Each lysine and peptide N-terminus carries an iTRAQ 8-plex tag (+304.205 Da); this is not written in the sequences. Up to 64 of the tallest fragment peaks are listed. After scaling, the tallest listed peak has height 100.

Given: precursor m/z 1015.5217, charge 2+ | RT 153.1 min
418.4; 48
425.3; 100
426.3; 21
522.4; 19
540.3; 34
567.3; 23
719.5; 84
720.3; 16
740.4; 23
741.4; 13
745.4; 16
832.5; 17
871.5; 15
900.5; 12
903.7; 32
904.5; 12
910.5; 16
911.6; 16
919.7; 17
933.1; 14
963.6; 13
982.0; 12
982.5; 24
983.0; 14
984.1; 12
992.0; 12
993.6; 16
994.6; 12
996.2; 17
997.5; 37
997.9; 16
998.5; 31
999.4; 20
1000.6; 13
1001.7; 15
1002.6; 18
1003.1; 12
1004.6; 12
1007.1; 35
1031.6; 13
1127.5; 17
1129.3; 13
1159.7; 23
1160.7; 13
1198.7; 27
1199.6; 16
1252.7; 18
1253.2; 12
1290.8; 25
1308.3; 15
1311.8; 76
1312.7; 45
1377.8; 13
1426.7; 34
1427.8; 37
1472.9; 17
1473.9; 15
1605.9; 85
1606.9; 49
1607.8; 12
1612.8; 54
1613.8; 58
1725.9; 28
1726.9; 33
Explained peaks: 425.3 -> y3+ | 540.3 -> y4+ | 740.4 -> y6+ | 871.5 -> y7+ | 1127.5 -> y9+ | 1198.7 -> y10+ | 1311.8 -> y11+ | 1426.7 -> y12+ | 1612.8 -> y13+ | 418.4 -> b1+ | 719.5 -> b3+ | 832.5 -> b4+ | 903.7 -> b5+ | 1031.6 -> b6+ | 1159.7 -> b7+ | 1290.8 -> b8+ | 1377.8 -> b9+ | 1605.9 -> b11+ | 982.5 -> y8-NH3+ | 1472.9 -> b10-H2O+ | 426.3 -> y3+ M+1 | 720.3 -> b3+ M+1 | 741.4 -> y6+ M+1 | 904.5 -> b5+ M+1 | 1160.7 -> b7+ M+1 | 1199.6 -> y10+ M+1 | 1312.7 -> y11+ M+1 | 1427.8 -> y12+ M+1 | 1606.9 -> b11+ M+1 | 1613.8 -> y13+ M+1
Proposed peptide: IWDLAQQMSLN[Deamidated]SYR [0.99]
Elemental formula: C83[13C]7H140N23[15N]O27S
Monoisotopic mass: 2029.0246 Da
Precursor error: +2.1 ppm
Matched intensity: 64%
Backbone bonds with an ion: 11 of 13
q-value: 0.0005
Protein match: Methylosome protein WDR77 (Wdr77, Q4QR85)

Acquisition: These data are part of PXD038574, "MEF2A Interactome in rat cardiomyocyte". The analysed material came from Rattus norvegicus. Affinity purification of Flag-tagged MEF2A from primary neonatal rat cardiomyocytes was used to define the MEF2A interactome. Sample conditions: strain: Sprague Dawley; material: primary neonatal cardiomyocytes; treatment: anti-Flag immunoprecipitation; medium: DMEM/F12 with 10% fetal bovine serum; mixed conditions: 3 Flag-MEF2A transfected and 3 non-transfected control IPs. Cleavage enzyme: trypsin. Note that the data were acquired on Orbitrap Fusion with CID fragmentation. Expect fragment mass errors of up to 0.5 m/z.